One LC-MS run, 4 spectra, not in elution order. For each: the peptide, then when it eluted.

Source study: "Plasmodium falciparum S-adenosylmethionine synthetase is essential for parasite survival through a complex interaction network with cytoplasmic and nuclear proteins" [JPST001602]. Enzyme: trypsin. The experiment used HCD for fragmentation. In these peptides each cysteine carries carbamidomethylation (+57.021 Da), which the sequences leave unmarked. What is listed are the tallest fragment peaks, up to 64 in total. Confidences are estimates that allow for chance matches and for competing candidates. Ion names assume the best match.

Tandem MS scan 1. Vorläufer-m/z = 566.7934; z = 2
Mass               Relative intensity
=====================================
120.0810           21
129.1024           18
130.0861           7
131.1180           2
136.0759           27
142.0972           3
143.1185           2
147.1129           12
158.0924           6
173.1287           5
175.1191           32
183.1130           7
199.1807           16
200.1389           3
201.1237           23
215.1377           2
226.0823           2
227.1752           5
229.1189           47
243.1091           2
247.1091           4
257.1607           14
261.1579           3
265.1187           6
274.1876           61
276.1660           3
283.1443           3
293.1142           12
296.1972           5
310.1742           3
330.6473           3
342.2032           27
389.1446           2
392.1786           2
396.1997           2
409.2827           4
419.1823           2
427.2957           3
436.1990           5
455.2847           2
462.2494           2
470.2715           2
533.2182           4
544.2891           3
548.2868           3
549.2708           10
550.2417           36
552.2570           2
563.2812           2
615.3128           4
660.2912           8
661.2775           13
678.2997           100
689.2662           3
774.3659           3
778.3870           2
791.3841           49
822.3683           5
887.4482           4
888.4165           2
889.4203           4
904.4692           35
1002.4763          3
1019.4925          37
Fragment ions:
158.0924	y1-NH3
175.1191	y1
199.1807	internal-LI-CO
201.1237	a2
227.1752	internal-LI
229.1189	b2
243.1091	internal-QN
276.1660	y2
330.6473	y5-H2O(2+)
342.2032	b3
396.1997	y6(2+)
427.2957	a4
436.1990	y3
455.2847	b4
533.2182	y4-NH3
550.2417	y4
660.2912	y5-H2O
661.2775	y5-NH3
678.2997	y5
791.3841	y6
887.4482	y7-NH3
904.4692	y7
1002.4763	y8-NH3
1019.4925	y8
Top candidate: IDLIQNCTR
Confidence: 99%
RT (min): 23.3

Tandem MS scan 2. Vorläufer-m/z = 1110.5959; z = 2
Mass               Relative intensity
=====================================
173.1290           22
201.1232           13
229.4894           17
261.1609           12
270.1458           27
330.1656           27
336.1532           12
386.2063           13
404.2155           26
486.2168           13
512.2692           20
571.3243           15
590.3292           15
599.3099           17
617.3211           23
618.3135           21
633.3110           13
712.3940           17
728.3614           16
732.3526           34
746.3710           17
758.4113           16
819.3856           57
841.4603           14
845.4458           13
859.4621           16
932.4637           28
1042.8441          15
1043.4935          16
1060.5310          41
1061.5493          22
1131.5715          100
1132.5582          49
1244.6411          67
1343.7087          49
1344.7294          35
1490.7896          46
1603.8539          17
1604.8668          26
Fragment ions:
173.1290	a2
201.1232	b2
261.1609	internal-LF
270.1458	b3-H2O
330.1656	internal-ISE
386.2063	y3-H2O
404.2155	y3
599.3099	b6-H2O
617.3211	b6
618.3135	y5
712.3940	b7-H2O
732.3526	y6
819.3856	y7
859.4621	b8-H2O
932.4637	y8
1043.4935	y9-NH3
1060.5310	y9
1131.5715	y10
1244.6411	y11
1343.7087	y12
1490.7896	y13
1603.8539	y14
1604.8668	y14 iso1
Top candidate: LSSISELFVIAQISNDVQEK
Confidence: 99%
RT (min): 45.3

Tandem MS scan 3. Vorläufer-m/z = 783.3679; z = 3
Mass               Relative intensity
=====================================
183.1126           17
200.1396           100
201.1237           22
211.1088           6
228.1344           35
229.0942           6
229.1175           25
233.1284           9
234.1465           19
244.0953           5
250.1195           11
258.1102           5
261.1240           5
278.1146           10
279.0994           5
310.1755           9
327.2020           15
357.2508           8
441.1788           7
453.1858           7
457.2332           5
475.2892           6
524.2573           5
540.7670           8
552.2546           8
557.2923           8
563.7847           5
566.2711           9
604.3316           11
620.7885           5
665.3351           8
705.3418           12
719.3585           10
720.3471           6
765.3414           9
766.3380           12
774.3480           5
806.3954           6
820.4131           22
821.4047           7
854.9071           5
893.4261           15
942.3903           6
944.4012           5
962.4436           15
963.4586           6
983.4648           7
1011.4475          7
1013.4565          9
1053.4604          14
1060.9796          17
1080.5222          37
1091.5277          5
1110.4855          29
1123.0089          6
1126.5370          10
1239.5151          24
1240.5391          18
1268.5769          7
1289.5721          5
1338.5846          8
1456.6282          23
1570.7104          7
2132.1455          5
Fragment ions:
183.1126	internal-IS-H2O
200.1396	a2
201.1237	internal-IS
211.1088	b2-NH3
228.1344	b2
229.0942	internal-NN
233.1284	internal-PY-CO
234.1465	y2
258.1102	internal-EQ
261.1240	internal-PY
310.1755	b3-NH3
327.2020	b3
453.1858	internal-NNSH
475.2892	y4
540.7670	y9(2+)
604.3316	y5
620.7885	y10(2+)
719.3585	y6
820.4131	y7
983.4648	y8
1011.4475	y17(2+)
1060.9796	y18(2+)
1080.5222	y9
1091.5277	b10-NH3
1240.5391	y10
1268.5769	b11
1456.6282	y12
Top candidate: NLVNNSHISECPYTDEQISK
Confidence: 99%
Likely interfering peptide: EVVEGCSTGMCPLK (2+), giving b2 229.1175, y3 357.2508, b4 457.2332, y6 705.3418, y7 806.3954, y8 893.4261, y9 1053.4604, y11 1239.5151, y12 1338.5846
RT (min): 23.2

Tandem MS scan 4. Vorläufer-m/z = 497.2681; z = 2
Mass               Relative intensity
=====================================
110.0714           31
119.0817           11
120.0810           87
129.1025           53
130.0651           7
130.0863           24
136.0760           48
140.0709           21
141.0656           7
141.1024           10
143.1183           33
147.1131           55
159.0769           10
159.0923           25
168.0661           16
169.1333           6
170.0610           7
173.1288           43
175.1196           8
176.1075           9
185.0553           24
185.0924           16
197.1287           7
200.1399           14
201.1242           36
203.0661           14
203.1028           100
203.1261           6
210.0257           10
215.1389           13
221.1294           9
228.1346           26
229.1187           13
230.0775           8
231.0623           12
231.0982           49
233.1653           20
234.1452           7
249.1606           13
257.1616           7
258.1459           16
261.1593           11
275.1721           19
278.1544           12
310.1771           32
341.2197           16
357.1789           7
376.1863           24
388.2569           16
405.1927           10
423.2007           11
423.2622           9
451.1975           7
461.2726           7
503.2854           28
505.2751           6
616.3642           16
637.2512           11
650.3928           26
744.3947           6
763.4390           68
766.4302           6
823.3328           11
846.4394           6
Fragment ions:
120.0810	F immonium
129.1025	y1-H2O
130.0863	y1-NH3
147.1131	y1
203.1028	a2
231.0982	b2
257.1616	y2-H2O
258.1459	y2-NH3
275.1721	y2
357.1789	internal-DLQ
376.1863	internal-FID
388.2569	y3
503.2854	y4
616.3642	y5
763.4390	y6
Top candidate: TEFIDLQK
Confidence: 99%
RT (min): 26.5